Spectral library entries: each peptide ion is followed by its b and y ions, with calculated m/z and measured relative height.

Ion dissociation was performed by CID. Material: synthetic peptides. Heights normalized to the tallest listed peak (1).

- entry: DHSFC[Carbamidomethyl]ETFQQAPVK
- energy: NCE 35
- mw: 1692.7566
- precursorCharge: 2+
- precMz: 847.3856
m/e	intensity	label
246.181	0.009	y2
253.093	0.272	b2
340.125	0.124	b3
343.234	0.367	y3
409.232	0.004	y7 2+
414.271	0.223	y4
439.161	0.015	b7 2+
487.194	0.082	b4
512.695	0.009	b8 2+
524.277	0.073	y9 2+
542.330	0.140	y5
576.724	0.019	b9 2+
604.292	0.023	y10 2+
647.224	0.140	b5
670.388	0.176	y6
676.272	0.047	b11 2+
677.827	0.016	y11 2+
721.343	0.029	y12 2+
724.799	0.068	b12 2+
774.333	0.101	b13 2+
776.267	0.256	b6
789.872	1.000	y13 2+
817.457	0.408	y7
877.315	0.106	b7
918.504	0.497	y8
1024.383	0.158	b8
1047.547	0.389	y9
1152.442	0.188	b9
1207.578	0.717	y10
1280.500	0.264	b10
1351.537	0.596	b11
1354.646	0.699	y11
1441.678	0.941	y12
1448.590	0.005	b12
1547.658	0.102	b13
$$$$

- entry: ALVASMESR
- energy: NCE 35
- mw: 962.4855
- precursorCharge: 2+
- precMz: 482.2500
m/e	intensity	label
175.119	0.030	y1
185.128	0.374	b2
262.151	0.113	y2
284.197	0.408	b3
305.137	0.006	y5 2+
340.655	0.003	y6 2+
355.234	0.301	b4
390.189	0.574	y7 2+
391.194	0.174	y3
442.266	0.158	b5
446.731	0.043	y8 2+
522.234	0.237	y4
573.307	0.080	b6
609.266	0.663	y5
680.303	1.000	y6
702.349	0.085	b7
779.372	0.857	y7
789.381	0.032	b8
892.456	0.001	y8
$$$$

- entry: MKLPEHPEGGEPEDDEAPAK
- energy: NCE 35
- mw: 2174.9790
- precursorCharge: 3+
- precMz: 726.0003
m/e	intensity	label
218.150	0.003	y2
258.145	0.014	y5 2+
260.143	0.066	b2
300.165	0.006	b5 2+
315.203	0.041	y3
373.172	0.110	y7 2+
373.227	0.110	b3
386.240	0.046	y4
417.221	0.010	b7 2+
470.280	0.035	b4
481.742	0.026	b8 2+
486.219	0.213	y9 2+
510.253	0.019	b9 2+
515.282	0.070	y5
550.741	0.010	y10 2+
579.251	0.025	y11 2+
599.322	0.034	b5
603.285	0.185	b11 2+
630.309	0.050	y6
651.811	0.049	b12 2+
672.284	0.147	y13 2+
720.810	0.001	y14 2+
736.381	0.084	b6
745.336	0.054	y7
789.339	0.081	y15 2+
831.359	0.054	b15 2+
833.434	0.043	b7
853.861	0.033	y16 2+
874.379	0.037	y8
895.880	0.066	b16 2+
902.387	0.893	y17 2+
931.399	0.107	b17 2+
958.929	1.000	y18 2+
962.476	0.038	b8
971.432	0.226	y9
979.925	0.030	b18 2+
1015.444	0.047	b19 2+
1019.498	0.012	b9
1022.977	0.110	y19 2+
1076.519	0.012	b10
1100.474	0.022	y10
1157.496	0.018	y11
1205.562	0.077	b11
1214.517	0.037	y12
1302.615	0.001	b12
1343.560	0.003	y13
1440.613	0.031	y14
1577.671	0.001	y15
1661.711	0.001	b15
1706.714	0.001	y16
$$$$

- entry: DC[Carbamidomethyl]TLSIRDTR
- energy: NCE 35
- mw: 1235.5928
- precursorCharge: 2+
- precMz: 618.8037
m/e	intensity	label
175.119	0.011	y1
276.065	0.557	b2
276.167	0.557	y2
330.693	0.004	y5 2+
374.209	0.011	y6 2+
377.113	0.015	b3
391.194	0.034	y3
423.711	0.003	b7 2+
430.751	0.021	y7 2+
481.224	0.011	b8 2+
481.275	0.011	y8 2+
490.197	0.019	b4
547.295	0.012	y4
561.290	1.000	y9 2+
577.229	0.030	b5
660.379	0.016	y5
690.313	0.001	b6
747.411	0.019	y6
846.414	0.154	b7
860.495	0.008	y7
961.441	0.727	b8
961.543	0.727	y8
1062.488	0.034	b9
1121.573	0.001	y9
$$$$

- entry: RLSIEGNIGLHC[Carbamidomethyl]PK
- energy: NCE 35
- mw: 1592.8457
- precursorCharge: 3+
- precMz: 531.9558
m/e	intensity	label
179.116	0.004	b3 2+
244.166	0.075	y2
270.192	0.019	b2
271.131	0.138	y4 2+
300.179	0.039	b5 2+
327.673	0.058	y5 2+
328.690	0.023	b6 2+
356.184	0.234	y6 2+
357.224	0.040	b3
385.711	0.049	b7 2+
404.196	0.244	y3
412.726	0.203	y7 2+
442.253	0.119	b8 2+
469.747	0.037	y8 2+
470.309	0.206	b4
498.258	0.178	y9 2+
527.306	0.030	b10 2+
541.255	0.246	y4
562.779	0.015	y10 2+
595.836	0.214	b11 2+
599.351	0.258	b5
619.322	0.017	y11 2+
654.339	0.150	y5
656.373	0.134	b6
675.851	0.227	b12 2+
711.361	1.000	y6
719.380	0.007	y13 2+
724.377	0.022	b13 2+
770.416	0.730	b7
824.445	0.081	y7
883.500	0.098	b8
938.488	0.007	y8
940.521	0.140	b9
995.509	0.005	y9
1053.605	0.101	b10
1124.552	0.001	y10
1190.664	0.004	b11
1324.668	0.001	y12
$$$$

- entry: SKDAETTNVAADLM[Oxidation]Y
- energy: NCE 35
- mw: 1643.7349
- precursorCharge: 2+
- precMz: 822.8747
m/e	intensity	label
329.117	0.265	y2
331.161	0.017	b3
367.172	0.004	b7 2+
402.198	0.026	b4
424.193	0.007	b8 2+
442.201	0.143	y3
509.246	0.006	b10 2+
531.241	0.130	b5
557.228	0.113	y4
602.278	0.036	b12 2+
628.265	0.212	y5
632.289	0.123	b6
658.820	0.098	b13 2+
699.302	0.708	y6
732.338	0.524	b14 2+
733.336	0.171	b7
779.359	0.020	y14 2+
798.370	0.129	y7
847.379	0.126	b8
912.413	0.134	y8
946.448	1.000	b9
1013.461	0.102	y9
1017.485	0.456	b10
1088.522	0.451	b11
1114.509	0.137	y10
1203.549	0.215	b12
1243.551	0.028	y11
1314.588	0.011	y12
1316.633	0.337	b13
1429.615	0.022	y13
1463.668	0.005	b14
1557.710	0.001	y14
$$$$